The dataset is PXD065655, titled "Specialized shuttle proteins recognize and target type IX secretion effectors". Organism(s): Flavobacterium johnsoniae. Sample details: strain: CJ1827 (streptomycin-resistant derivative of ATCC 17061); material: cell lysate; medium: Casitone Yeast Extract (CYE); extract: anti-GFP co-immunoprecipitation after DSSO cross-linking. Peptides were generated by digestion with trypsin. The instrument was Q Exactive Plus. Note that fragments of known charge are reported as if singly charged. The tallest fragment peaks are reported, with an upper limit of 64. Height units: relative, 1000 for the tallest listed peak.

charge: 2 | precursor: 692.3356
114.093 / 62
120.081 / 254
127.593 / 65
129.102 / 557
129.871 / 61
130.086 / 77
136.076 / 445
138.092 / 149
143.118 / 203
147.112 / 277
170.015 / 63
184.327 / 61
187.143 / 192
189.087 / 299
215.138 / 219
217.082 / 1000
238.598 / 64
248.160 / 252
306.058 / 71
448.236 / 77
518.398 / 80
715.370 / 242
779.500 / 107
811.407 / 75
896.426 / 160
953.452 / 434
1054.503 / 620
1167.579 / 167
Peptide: SEITGSFDVAETK
Reliability: 0.99
Lower-ranked matches: -
PTMs: none
Monoisotopic mass: 1382.6565 Da
Error: +0.1 ppm
Bond coverage: 7 of 12
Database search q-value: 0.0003
Measured neutral mass: 1382.657 Da
Assignments:
Imm-F	120.081
y1-H2O	129.102
y1-NH3	130.086
y1	147.112
int(IT-CO)	187.143
a2	189.087
int(IT)	215.138
b2	217.082
y2	248.160
y4	448.236
y8	896.426
y9	953.452
y10	1054.503
y11	1167.579